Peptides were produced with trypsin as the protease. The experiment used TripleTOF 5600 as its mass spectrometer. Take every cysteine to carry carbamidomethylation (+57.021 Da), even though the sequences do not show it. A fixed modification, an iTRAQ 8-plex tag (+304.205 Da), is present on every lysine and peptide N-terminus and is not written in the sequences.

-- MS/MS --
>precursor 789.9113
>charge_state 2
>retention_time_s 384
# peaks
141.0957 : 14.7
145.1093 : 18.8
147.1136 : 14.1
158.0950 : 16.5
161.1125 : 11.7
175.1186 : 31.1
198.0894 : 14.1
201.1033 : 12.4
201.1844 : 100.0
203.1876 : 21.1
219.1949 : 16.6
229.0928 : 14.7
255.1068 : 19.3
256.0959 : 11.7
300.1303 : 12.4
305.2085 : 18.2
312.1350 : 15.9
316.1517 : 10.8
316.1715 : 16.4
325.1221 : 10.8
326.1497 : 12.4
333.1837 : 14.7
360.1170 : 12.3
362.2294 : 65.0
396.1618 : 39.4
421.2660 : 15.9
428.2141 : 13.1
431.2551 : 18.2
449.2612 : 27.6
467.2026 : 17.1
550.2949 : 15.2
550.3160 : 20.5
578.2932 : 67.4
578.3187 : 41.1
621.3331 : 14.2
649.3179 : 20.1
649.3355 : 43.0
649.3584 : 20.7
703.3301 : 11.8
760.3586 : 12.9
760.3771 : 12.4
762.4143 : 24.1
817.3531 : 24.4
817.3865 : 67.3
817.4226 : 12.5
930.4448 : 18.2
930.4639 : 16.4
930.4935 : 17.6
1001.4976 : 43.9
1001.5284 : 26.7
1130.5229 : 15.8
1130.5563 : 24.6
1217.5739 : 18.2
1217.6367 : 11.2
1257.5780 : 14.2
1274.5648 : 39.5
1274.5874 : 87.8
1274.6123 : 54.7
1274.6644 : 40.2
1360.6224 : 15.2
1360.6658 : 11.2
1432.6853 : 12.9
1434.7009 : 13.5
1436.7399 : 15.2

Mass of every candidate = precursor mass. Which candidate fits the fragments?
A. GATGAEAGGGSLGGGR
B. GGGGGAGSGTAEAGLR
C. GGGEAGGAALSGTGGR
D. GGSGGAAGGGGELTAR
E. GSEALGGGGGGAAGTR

It's E: GSEALGGGGGGAAGTR. Matched ions (b and y): 3 for A, 3 for B, 3 for C, 5 for D and 12 for E.

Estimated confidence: 99%
Ion assignments:
mz,ion
817.3865,y11
362.2294,b1
1001.4976,y13
649.3355,b4
578.3187,b3
175.1186,y1
449.2612,b2
1130.5563,y14
762.4143,b5
550.3160,a3
305.2085,cleaved tag
431.2551,b2-H2O
1217.5739,y15
158.0950,y1-NH3
930.4639,y12
421.2660,a2
333.1837,y3
229.0928,internal GGGG
760.3771,y10
703.3301,y9